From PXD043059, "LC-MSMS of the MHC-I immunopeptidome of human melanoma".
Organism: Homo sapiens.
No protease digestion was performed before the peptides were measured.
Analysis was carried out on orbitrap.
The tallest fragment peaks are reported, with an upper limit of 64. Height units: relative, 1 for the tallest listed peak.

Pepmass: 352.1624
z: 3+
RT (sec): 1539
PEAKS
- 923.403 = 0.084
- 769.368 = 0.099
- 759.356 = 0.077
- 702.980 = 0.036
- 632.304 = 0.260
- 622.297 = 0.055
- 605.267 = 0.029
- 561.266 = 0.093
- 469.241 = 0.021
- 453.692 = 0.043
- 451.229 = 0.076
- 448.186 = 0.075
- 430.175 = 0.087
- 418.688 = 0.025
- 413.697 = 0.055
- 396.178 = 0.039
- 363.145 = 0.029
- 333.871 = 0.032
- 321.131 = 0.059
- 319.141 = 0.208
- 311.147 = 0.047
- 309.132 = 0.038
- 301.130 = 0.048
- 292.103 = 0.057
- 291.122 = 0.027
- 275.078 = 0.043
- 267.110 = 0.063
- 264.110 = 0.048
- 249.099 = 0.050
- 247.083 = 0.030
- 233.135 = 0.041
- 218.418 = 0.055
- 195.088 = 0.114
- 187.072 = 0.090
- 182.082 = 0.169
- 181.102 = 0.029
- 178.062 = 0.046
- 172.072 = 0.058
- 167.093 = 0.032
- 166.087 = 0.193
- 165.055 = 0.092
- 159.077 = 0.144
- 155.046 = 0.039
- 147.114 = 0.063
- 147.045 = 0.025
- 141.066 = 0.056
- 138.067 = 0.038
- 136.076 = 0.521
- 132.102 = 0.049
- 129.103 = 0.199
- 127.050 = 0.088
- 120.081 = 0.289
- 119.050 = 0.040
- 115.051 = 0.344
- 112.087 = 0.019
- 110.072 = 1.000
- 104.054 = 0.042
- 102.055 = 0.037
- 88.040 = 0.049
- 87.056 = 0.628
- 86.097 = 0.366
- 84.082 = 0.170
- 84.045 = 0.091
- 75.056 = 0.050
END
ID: GGNGHALEHY
Estimated probability: 99%
Other contenders: none
Modified residues: none; Theoretical neutral mass: 1053.4628 Da; Matched intensity: 64%; Backbone bonds with an ion: 8 of 9; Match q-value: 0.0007; Source protein: Ubiquitin carboxyl-terminal hydrolase 13 (USP13, Q92995); Protein positions: 240-249; Species: Homo sapiens; Measured neutral mass: 1053.465 Da; Residues the ladder does not order: none
Peaks accounted for: {"182.082": "y1", "319.141": "y2", "448.186": "y3", "561.266": "y4", "632.304": "y5", "769.368": "y6", "413.697": "y7++", "115.051": "b2", "301.130": "y2-H2O", "430.175": "y3-H2O", "923.403": "y8-NH3", "87.056": "a2", "167.093": "int GH-CO", "172.072": "int GN", "195.088": "int GH", "249.099": "int EH-H2O", "267.110": "int EH", "309.132": "int NGH", "451.229": "int HALE", "84.045": "imm E-H2O", "86.097": "imm L/I", "102.055": "imm E", "110.072": "imm H", "136.076": "imm Y"}